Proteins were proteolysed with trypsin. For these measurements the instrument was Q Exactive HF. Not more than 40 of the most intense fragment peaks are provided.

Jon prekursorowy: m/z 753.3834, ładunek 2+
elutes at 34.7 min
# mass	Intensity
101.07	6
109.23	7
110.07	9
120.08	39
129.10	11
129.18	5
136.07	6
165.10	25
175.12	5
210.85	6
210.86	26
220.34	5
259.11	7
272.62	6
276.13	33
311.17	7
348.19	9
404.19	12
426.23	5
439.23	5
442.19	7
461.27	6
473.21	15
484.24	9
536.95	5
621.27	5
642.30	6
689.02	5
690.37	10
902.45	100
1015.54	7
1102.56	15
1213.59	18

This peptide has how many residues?
It contains 14 residues.

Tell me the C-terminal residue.
K (lysine).

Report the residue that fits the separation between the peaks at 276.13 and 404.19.
Here the gap is 128.06, a match for glutamine (Q) with its residue mass of 128.06.

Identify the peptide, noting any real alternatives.
FQQSIPDTQLSGGK
Assignment confidence: firm

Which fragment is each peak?
348.19 = y4, 461.27 = y5, 690.37 = y7, 902.45 = y9, 1015.54 = y10, 1102.56 = y11, 276.13 = b2, 404.19 = b3, 129.10 = y1-H2O, 1213.59 = y12-NH3, 259.11 = b2-NH3, 473.21 = b4-H2O, 426.23 = int QSIP, 442.19 = int PDTQ, 101.07 = imm. Q, 120.08 = imm. F